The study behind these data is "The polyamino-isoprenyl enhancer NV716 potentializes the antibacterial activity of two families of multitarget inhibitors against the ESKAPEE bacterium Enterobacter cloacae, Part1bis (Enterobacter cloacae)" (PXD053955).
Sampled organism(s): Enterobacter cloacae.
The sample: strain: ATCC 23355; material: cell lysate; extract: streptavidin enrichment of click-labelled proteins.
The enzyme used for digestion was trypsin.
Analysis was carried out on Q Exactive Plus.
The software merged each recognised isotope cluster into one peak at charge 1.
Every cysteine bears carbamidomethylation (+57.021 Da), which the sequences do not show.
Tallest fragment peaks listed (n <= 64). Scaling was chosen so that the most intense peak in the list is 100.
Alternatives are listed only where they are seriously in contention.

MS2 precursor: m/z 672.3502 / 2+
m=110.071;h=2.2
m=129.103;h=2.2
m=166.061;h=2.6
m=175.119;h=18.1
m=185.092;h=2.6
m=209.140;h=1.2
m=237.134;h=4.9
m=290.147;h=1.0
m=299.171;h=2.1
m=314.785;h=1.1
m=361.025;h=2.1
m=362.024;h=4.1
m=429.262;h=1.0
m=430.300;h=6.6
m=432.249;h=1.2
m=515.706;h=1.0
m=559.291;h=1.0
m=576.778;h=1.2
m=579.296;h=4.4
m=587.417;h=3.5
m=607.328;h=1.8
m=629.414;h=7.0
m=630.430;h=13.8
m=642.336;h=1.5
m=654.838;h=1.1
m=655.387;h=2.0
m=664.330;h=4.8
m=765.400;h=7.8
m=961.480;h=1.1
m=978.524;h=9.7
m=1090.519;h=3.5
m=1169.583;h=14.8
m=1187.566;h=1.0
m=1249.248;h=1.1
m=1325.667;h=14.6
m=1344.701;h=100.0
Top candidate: VHEGRPHIQDR
How sure: almost certain, 99%
Modified residues: none; Calculated monoisotopic mass: 1342.6854 Da; Precursor mass error: +0.3 ppm; Matched intensity: 26%; Backbone bonds with an ion: 5 of 10; Precursor neutral mass: 1342.686 Da; Order taken from the database: V1-H2, G4-R5, P6-Q9
What each peak is: {"110.071": "immonium H", "175.119": "y1", "209.140": "a2", "237.134": "b2", "290.147": "y2", "576.778": "b10-NH3^2+", "579.296": "b5", "765.400": "y6", "978.524": "y8", "1169.583": "b10"}